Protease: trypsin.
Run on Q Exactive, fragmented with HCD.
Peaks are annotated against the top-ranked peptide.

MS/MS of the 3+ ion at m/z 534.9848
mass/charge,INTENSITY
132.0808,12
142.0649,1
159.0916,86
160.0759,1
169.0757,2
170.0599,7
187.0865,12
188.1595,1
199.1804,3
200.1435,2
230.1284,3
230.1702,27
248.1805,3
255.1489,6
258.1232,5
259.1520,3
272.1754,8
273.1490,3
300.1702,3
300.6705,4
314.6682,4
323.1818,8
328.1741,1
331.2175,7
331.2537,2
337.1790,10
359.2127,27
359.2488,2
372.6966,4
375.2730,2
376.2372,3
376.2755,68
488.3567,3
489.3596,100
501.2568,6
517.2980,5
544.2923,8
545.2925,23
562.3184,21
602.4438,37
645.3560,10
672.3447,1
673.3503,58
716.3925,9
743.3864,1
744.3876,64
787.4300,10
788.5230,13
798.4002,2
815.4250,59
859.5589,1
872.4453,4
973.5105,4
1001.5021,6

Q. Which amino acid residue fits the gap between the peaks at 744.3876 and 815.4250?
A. The spacing of 71.0374 matches alanine (A), whose residue mass is 71.0371.

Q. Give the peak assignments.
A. [(376.2755, "y1 +K[+229.1629]"), (489.3596, "y2 +L"), (602.4438, "y3 +L"), (788.5230, "y4 +W"), (859.5589, "y5 +A"), (359.2127, "b1 +[+229.1629]-E"), (545.2925, "b2 +W"), (673.3503, "b3 +Q"), (744.3876, "b4 +A"), (815.4250, "b5 +A"), (1001.5021, "b6 +W"), (359.2488, "y1-NH3"), (798.4002, "b5-NH3"), (331.2175, "a1"), (517.2980, "a2"), (645.3560, "a3"), (716.3925, "a4"), (787.4300, "a5"), (973.5105, "a6"), (230.1284, "int. AW-CO"), (258.1232, "int. AW"), (272.1754, "int. WL-CO"), (300.1702, "int. WL"), (159.0916, "imm W"), (230.1702, "intact tag")]

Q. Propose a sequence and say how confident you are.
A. [+229.1629]-EWQAAWLLK[+229.1629]
Certainty: 0.99

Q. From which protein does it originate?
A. Deoxyribose-phosphate aldolase (DERA, Q9Y315), residues 41 to 49.

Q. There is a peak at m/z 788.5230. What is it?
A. mz=788.5230; ion=y4; description=the last 4 residues (WLLK), charge 1+

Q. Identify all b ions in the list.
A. b1, b2, b3, b4, b5 and b6.